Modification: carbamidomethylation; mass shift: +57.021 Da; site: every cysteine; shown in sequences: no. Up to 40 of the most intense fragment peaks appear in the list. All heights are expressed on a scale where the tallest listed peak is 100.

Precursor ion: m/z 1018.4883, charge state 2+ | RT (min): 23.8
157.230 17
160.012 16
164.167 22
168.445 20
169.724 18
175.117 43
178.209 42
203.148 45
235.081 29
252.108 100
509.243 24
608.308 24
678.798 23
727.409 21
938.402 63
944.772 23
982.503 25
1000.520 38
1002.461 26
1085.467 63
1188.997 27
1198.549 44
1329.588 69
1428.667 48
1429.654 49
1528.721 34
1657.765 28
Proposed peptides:
  HNKEVVMLFGTHSHEDR (99%)
Modified residues: none | Formula: C87H134N28O27S | Monoisotopic mass: 2034.9694 Da | Bonds covered: 8 of 16 | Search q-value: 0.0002 | Organism: Flavobacterium johnsoniae
What each peak is: [(175.12, "y1"), (235.08, "b2-NH3"), (252.11, "b2"), (509.24, "b4"), (608.31, "b5"), (938.40, "y8"), (1085.47, "y9"), (1198.55, "y10"), (1329.59, "y11"), (1428.67, "y12")]

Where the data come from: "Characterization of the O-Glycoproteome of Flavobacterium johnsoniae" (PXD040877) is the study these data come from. The biological source of the sample is Flavobacterium johnsoniae UW101. Recorded for this sample: strain: UW101; material: soluble fraction; extract: SDS-PAGE gel bands, trypsin digest. The proteins were cleaved with trypsin. Acquisition instrument: Orbitrap Fusion Lumos.